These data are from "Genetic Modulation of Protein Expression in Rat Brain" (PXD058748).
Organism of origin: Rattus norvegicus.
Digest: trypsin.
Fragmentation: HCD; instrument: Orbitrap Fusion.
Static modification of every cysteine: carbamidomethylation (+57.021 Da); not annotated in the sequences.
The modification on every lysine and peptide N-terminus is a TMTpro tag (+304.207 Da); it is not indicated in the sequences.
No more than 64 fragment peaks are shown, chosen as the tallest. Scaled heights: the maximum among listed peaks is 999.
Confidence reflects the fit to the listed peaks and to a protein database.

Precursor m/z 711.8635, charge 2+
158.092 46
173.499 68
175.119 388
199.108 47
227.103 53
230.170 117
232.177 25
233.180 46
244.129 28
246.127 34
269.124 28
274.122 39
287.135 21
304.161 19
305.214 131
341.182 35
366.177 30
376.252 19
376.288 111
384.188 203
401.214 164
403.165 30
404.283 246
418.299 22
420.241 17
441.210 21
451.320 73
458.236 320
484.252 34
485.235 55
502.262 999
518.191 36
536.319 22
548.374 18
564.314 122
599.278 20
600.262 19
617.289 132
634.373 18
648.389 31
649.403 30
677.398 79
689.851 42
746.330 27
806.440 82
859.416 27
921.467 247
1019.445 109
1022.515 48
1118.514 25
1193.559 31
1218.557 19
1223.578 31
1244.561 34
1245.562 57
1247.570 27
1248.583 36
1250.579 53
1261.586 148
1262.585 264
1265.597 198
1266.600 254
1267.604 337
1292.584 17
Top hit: VCLEDTPER (prob. 99%)
Modified residues: only the fixed ones; Elemental formula: C53[13C]7H100N14[15N]2O21S; Calculated mass: 1421.7145 Da; Mass error: -1.5 ppm; Protein match: Rho guanine nucleotide exchange factor 12 (Arhgef12, Q5BMA6); Residues: 318-326; Taxon: Rattus norvegicus; Measured neutral mass: 1421.712 Da; Residues whose order the peaks leave open: none
Explained peaks: y1-NH3 at 158.092, y1 at 175.119, int. TP at 199.108, int. PE at 227.103, int. CL-CO at 246.127, int. CL at 274.122, y2-NH3 at 287.135, y2 at 304.161, intact tag at 305.214, a1 at 376.288, y3-NH3 at 384.188, y3 at 401.214, int. CLE at 403.165, b1 at 404.283, y4-H2O at 484.252, y4-NH3 at 485.235, y4 at 502.262, int. CLED at 518.191, a2 at 536.319, b2 at 564.314, y5-H2O at 599.278, y5-NH3 at 600.262, y5 at 617.289, a3 at 649.403, b3 at 677.398, y6 at 746.330, b4 at 806.440, y7 at 859.416, b5 at 921.467, y8 at 1019.445, b6 at 1022.515